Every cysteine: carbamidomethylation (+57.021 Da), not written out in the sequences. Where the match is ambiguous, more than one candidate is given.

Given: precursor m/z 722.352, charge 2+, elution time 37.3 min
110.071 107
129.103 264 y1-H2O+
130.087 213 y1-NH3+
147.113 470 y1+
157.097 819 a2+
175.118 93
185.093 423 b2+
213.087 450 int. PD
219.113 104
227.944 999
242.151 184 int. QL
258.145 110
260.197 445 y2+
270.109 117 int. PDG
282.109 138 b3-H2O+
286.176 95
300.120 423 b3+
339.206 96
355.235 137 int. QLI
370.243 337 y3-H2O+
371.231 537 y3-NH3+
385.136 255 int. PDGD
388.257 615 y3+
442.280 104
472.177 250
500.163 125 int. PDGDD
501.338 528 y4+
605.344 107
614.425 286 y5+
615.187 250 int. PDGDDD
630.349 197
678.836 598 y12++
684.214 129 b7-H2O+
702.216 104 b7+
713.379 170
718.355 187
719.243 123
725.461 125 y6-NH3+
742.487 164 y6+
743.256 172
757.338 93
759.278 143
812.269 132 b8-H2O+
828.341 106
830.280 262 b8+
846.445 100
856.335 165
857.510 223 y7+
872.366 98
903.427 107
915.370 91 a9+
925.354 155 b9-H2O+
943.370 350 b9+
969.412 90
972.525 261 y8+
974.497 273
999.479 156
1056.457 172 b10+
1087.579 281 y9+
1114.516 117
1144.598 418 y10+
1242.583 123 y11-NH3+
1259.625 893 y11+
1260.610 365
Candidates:
* SPDGDDDQLIQIK (prob. 99%)
Mods: none | Chemical formula: C60H98N16O25 | Monoisotopic mass: 1442.6889 Da | Explained intensity: 71% | Cleavages seen: 12 of 12 | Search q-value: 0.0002 | Source protein: Microsomal triglyceride transfer protein large subunit (MTTP, G5AP62) | Location: 71-83 | Species: Heterocephalus glaber | Observed mass: 1442.689 Da

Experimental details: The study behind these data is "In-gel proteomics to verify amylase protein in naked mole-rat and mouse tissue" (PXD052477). Organisms in this study: Mus musculus and Heterocephalus glaber. The sample: extract: in-gel tryptic digest. Protease for the digest: trypsin. Instrument = Orbitrap Exploris 480; fragmentation = HCD.